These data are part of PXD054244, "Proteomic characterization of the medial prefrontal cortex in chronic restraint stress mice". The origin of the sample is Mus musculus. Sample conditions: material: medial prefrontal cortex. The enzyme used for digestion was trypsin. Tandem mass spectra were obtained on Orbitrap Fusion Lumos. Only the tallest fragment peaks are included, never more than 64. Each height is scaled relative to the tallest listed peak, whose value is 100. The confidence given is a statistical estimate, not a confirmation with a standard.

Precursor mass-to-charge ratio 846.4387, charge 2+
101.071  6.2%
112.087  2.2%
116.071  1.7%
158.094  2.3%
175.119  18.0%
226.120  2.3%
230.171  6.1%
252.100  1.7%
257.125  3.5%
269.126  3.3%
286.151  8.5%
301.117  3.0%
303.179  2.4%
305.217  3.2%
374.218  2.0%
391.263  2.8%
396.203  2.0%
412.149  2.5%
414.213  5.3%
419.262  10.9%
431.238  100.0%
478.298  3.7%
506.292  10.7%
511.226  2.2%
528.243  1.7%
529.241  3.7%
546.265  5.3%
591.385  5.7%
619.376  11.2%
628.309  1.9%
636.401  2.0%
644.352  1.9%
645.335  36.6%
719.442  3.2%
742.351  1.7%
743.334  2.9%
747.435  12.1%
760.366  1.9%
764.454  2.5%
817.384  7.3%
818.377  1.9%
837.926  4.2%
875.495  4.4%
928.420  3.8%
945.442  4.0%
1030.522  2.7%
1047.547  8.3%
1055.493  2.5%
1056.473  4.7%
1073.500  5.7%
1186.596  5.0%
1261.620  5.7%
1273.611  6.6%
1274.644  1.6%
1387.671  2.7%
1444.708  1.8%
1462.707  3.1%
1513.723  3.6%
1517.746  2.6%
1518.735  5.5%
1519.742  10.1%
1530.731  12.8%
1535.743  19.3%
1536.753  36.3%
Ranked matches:
#1 (tmtpro)-NSLQQGDVDGAQR, probability 0.99
Calculated mass: 1690.8559 Da; Error: +4.1 ppm; Matched intensity: 71%; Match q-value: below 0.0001; Protein: Proline-rich transmembrane protein 2 (Prrt2, E9PUL5); Protein positions: 302-314; Taxon: Mus musculus; Observed mass: 1690.863 Da; Residues whose order the peaks leave open: none
Fragment assignments: y4 at 431.24, y6 at 645.34, y1 at 175.12, b4 at 747.44, b3 at 619.38, b1 at 419.26, b2 at 506.29, y2-NH3 at 286.15, b7 at 1047.55, y8 at 817.38, y12 at 1273.61, imm Q at 101.07, y10 at 1073.50, a3 at 591.39, y4-NH3 at 414.21, y5 at 546.27, y11 at 1186.60, y10-NH3 at 1056.47, b5 at 875.50, precursor-NH3++ at 837.93, y9 at 945.44, y9-NH3 at 928.42, a2 at 478.30, y5-NH3 at 529.24, QQ internal at 257.13, a4 at 719.44, intact tag at 305.22, QGD internal at 301.12, y7-NH3 at 743.33, a1 at 391.26, b7-NH3 at 1030.52, b12 at 1517.75, y10-H2O at 1055.49, y2 at 303.18, y1-NH3 at 158.09, imm R-NH3 at 112.09, y3 at 374.22, y7 at 760.37, y6-NH3 at 628.31, y7-H2O at 742.35